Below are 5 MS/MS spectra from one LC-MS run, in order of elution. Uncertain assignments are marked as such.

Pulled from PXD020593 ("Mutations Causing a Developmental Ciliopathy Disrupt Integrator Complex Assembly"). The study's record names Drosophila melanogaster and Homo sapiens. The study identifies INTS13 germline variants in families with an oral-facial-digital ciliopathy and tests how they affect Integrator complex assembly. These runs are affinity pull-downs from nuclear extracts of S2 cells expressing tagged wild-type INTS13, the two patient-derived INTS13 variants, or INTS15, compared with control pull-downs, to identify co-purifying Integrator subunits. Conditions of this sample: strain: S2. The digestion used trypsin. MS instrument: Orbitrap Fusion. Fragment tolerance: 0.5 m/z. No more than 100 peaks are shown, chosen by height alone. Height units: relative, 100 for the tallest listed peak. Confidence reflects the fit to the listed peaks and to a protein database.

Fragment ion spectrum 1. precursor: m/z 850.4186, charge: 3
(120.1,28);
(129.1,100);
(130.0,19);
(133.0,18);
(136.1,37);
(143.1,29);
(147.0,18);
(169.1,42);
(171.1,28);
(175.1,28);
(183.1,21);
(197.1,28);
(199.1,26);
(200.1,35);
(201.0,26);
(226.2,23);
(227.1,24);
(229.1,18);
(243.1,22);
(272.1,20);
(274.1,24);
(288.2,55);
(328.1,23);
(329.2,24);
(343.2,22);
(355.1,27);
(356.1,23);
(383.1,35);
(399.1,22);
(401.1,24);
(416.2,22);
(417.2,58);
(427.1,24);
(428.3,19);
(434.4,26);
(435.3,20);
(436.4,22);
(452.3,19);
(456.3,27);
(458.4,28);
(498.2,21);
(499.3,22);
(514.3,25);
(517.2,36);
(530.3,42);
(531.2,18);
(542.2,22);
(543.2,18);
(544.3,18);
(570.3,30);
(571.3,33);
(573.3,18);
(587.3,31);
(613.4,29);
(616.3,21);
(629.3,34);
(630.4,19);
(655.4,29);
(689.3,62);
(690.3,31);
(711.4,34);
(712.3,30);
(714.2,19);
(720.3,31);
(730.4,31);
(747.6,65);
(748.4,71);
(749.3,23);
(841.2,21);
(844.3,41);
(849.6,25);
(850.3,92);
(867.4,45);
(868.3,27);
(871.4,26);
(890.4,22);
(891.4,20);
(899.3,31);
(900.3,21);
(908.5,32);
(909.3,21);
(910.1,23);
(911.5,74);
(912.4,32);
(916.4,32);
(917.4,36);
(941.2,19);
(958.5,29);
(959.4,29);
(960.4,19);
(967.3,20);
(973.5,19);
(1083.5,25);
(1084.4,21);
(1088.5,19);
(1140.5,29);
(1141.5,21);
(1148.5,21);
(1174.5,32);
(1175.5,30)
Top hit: no confident match

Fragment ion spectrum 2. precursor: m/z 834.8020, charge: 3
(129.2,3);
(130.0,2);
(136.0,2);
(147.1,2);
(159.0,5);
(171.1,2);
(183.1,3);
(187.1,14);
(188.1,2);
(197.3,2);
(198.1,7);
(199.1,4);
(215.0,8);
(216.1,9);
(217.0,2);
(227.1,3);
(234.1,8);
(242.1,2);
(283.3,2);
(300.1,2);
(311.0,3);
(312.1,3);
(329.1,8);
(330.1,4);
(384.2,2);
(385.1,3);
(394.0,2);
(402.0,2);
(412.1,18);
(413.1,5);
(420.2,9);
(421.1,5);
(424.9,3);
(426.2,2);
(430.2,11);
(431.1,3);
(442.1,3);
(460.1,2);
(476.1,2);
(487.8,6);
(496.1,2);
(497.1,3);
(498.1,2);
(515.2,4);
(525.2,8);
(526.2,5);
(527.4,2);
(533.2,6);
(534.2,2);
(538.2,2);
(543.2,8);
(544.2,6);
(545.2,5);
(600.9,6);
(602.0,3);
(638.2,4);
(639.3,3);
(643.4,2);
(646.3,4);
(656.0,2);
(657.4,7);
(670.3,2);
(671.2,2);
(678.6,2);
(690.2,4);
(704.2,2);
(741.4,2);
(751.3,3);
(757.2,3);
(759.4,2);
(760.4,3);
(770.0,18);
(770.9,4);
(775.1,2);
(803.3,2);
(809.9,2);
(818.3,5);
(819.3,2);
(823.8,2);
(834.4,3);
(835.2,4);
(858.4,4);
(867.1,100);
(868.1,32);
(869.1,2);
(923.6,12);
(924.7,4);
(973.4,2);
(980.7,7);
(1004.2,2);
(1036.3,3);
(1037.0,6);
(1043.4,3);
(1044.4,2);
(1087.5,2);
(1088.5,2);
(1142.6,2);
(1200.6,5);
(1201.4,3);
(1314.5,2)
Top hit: unknown

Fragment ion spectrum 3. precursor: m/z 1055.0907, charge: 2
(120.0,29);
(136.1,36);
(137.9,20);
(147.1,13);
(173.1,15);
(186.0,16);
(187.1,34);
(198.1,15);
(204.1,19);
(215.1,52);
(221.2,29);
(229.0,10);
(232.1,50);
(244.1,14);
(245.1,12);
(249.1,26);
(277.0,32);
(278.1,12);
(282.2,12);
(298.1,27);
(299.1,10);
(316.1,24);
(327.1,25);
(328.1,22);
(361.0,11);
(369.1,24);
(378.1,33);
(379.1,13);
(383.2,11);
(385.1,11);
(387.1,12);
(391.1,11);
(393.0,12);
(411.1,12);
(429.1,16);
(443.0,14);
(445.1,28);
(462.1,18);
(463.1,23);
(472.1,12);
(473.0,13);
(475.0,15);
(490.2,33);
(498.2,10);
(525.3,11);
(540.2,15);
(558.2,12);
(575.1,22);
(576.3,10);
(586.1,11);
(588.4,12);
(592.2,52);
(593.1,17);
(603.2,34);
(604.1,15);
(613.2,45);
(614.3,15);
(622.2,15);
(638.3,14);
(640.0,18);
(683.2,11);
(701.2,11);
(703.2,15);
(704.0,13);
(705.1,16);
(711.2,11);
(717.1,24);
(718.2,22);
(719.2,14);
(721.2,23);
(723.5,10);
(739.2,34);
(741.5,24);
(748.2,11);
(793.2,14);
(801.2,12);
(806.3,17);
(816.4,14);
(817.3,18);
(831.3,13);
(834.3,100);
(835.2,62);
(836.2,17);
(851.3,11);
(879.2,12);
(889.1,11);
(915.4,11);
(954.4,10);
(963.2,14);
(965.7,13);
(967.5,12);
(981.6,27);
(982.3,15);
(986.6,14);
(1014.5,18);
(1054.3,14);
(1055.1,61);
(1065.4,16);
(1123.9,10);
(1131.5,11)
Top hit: none found

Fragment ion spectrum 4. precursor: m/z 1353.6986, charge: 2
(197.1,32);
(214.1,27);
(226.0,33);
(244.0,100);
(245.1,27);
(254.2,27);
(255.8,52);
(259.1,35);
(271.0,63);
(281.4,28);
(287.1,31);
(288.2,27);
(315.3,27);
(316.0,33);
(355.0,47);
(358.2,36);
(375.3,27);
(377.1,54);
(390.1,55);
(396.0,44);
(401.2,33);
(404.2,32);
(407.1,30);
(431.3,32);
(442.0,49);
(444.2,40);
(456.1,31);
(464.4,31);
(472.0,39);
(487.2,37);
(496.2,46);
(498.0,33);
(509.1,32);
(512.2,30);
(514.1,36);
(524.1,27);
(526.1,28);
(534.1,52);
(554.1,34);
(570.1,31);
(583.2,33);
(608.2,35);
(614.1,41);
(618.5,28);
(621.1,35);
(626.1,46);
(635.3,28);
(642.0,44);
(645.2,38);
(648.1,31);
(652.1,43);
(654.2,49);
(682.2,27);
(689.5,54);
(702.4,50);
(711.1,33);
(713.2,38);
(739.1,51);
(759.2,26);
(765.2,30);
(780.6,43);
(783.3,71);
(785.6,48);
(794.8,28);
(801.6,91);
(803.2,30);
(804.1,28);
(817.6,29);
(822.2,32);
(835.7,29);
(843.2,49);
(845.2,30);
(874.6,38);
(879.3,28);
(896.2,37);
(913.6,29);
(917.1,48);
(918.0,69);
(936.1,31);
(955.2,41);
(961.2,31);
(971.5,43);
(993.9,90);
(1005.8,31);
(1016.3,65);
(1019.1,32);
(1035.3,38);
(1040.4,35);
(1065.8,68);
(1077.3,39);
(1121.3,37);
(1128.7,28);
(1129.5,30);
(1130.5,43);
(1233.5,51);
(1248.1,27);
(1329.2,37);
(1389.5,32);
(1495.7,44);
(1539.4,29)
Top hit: ILDELEEEVYEINAEQQFLLLR
Match probability: 0.55
Assigned peaks: y3 (401.2) | b6 (713.2) | b8 (971.5) | b10 (1233.5)

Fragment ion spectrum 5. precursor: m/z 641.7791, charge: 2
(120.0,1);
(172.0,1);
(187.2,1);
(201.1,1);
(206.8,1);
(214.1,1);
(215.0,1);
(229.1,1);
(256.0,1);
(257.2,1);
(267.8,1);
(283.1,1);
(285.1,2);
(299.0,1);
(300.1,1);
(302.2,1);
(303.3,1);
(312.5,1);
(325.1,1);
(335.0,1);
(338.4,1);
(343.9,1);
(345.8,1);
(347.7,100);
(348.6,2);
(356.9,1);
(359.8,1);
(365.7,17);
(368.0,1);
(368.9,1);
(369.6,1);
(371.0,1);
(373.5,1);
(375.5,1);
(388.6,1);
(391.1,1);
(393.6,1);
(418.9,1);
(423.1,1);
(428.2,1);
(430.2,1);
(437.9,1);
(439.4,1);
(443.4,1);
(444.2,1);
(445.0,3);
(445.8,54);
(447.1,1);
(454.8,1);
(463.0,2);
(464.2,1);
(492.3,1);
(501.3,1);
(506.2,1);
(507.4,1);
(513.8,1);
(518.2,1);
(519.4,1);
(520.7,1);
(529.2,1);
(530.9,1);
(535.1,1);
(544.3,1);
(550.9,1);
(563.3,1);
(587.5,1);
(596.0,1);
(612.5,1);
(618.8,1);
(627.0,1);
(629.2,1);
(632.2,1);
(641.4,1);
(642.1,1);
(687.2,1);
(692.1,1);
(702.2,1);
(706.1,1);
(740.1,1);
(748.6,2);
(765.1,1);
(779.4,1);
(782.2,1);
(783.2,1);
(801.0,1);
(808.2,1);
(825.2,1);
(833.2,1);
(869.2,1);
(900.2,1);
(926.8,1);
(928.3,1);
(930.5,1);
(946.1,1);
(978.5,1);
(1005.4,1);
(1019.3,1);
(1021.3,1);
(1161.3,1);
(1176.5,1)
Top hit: no confident match